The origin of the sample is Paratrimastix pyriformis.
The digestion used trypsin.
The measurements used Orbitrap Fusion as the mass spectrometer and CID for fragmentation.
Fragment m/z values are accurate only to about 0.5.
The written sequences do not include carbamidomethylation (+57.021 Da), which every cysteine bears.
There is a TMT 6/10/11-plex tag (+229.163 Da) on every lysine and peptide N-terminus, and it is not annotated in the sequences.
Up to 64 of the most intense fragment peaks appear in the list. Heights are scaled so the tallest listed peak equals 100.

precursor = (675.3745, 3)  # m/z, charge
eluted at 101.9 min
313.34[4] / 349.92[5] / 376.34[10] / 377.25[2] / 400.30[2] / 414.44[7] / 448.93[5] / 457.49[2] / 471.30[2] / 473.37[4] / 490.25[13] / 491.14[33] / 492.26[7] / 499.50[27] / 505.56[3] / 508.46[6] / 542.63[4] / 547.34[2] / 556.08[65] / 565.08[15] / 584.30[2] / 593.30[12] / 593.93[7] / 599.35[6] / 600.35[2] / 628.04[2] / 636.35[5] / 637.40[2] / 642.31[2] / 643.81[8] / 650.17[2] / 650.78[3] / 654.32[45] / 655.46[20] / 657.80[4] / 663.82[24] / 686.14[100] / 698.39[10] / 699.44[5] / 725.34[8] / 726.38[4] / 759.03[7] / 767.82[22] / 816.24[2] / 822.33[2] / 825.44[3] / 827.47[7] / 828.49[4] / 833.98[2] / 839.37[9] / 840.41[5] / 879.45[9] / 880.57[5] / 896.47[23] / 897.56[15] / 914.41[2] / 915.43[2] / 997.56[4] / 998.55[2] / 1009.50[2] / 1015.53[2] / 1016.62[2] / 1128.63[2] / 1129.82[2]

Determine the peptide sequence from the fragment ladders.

A neutral mass of 2023.102 Da follows from the precursor at m/z 675.3745 with charge 3+.

Stepping through the y ions from the C-terminus, beginning from water plus a proton (19.018):
y1 376.34: +357.32 = K(+229.16)
y2 491.14: +114.80 = D
y3 654.32: +163.18 = Y
y4 725.34: +71.02 = A
y5 839.37: +114.03 = N
y6 896.47: +57.10 = G
y7 1009.50: +113.03 = L/I
Step from the last y ion to MH+: 1014.61 = residues left unassigned

For the b series, read from the N-terminus and start from a proton (1.007):
b2 400.30: +399.29 = a gap, perhaps A + V, or G + L/I, after taking off the terminal +229.16
b3 471.30: +71.00 = A
b 698.39: +227.09 = a gap, perhaps A + R, or L/I + N, or Q + V
b 827.47: +129.08 = E
b 914.41: +86.94 = S
b 1015.53: +101.12 = T
b 1128.63: +113.10 = L/I

What the steps support is [399.29]A[227.09]ESTLGNAYDK; they leave the rest open. Read L as L or I.

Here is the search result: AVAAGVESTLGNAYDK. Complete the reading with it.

Gap 399.29 -> [TMT6plex]-AV (399.268)
Gap 227.09 -> AGV (227.127)
Whole peptide: calculated 2023.099 Da, measured 2023.102.

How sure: firm, 99%
Assigned peaks:
mz,ion
376.34,y1
491.14,y2
654.32,y3
725.34,y4
839.37,y5
896.47,y6
1009.50,y7
663.82,y10(2+)
400.30,b2
471.30,b3
698.39,b6
827.47,b7
914.41,b8
1015.53,b9
1128.63,b10
565.08,b10(2+)
593.30,b11(2+)
686.14,b13(2+)
767.82,b14(2+)
636.35,y3-18
822.33,y5-17
879.45,y6-17
499.50,b9-18(2+)
556.08,y8(2+) or b10-18(2+)
377.25,y1 iso1
492.26,y2 iso1
637.40,y3-18 iso1
655.46,y3 iso1
699.44,b6 iso1
726.38,y4 iso1
828.49,b7 iso1
840.41,y5 iso1
880.57,y6-17 iso1
897.56,y6 iso1
915.43,b8 iso1
1129.82,b10 iso1